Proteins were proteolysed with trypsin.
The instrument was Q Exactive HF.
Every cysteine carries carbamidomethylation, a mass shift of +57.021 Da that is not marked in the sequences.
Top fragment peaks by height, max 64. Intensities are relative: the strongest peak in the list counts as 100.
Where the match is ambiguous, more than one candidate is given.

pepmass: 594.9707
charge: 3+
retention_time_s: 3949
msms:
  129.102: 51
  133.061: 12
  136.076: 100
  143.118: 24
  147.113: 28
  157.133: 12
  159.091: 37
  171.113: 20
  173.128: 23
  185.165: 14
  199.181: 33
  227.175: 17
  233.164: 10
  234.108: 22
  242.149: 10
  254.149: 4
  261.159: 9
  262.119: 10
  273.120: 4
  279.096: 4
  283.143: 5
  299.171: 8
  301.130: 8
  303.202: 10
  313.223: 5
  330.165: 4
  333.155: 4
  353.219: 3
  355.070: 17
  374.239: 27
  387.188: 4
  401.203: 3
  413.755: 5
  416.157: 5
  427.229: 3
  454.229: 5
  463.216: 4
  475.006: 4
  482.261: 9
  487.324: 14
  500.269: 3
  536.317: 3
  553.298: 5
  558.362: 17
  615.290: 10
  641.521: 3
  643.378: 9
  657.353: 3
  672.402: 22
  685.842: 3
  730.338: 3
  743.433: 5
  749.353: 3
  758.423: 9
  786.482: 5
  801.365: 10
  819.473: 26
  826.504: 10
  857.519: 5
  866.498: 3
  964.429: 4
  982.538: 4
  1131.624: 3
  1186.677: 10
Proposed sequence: AKNWDWYFNALAGVK - 99%
Modifications: none | Molecular formula: C86H119N21O21 | Theoretical neutral mass: 1781.8889 Da | Precursor mass error: +0.7 ppm | Precursor neutral mass: 1781.890 Da | Stretches of unproven order: A1-W4, G13-V14
Matched peaks:
- 136.076: Imm-Y
- 129.102: y1-H2O
- 159.091: Imm-W
- 147.113: y1
- 374.239: y4
- 819.473: y8
- 672.402: y7
- 558.362: y6
- 487.324: y5
- 801.365: b6
- 262.119: internal FN
- 303.202: y3
- 242.149: internal LAG
- 615.290: b5
- 301.130: internal NW
- 299.171: internal NAL
- 416.157: internal NWD
- 964.429: b7
- 333.155: internal FNA
- 982.538: y9
- 500.269: b4